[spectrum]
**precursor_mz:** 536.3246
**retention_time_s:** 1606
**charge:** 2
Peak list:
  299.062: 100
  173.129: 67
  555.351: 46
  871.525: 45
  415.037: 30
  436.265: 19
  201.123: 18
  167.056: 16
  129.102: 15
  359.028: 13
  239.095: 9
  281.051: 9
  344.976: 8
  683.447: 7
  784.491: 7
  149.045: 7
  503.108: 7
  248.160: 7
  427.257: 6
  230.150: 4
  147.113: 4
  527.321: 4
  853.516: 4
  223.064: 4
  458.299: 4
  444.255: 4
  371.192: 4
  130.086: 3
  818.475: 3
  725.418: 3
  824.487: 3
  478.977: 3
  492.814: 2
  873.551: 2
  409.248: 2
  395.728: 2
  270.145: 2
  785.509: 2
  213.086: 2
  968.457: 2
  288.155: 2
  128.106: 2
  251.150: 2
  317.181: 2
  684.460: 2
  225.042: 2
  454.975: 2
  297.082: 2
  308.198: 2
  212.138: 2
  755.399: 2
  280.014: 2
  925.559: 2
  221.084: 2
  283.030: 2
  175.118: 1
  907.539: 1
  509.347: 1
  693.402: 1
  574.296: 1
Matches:
1) SISTKPPLTK: 0.99
Modified residues: none
Formula: C48H86N12O15
Precursor mass error: +1.0 ppm
Intensity explained: 52%
Source protein: Replication factor C subunit 4 (RFC4, P35249)
Species: Homo sapiens
Stretches of unproven order: S1-I2, P7-L8
Interpreted peaks: {"147.11": "y1", "248.16": "y2", "458.30": "y4", "555.35": "y5", "683.45": "y6", "784.49": "y7", "871.53": "y8", "436.27": "y8^2+", "201.12": "b2", "288.16": "b3", "824.49": "b8", "129.10": "y1-H2O", "130.09": "y1-NH3", "230.15": "y2-H2O", "853.52": "y8-H2O", "427.26": "y8-H2O^2+", "270.15": "b3-H2O", "371.19": "b4-H2O", "173.13": "a2", "527.32": "parent-H2O^2+", "308.20": "PPL internal", "317.18": "STK internal", "409.25": "PPLT internal"}

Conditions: The origin of the sample is Homo sapiens. The technique used to fragment the peptides was HCD.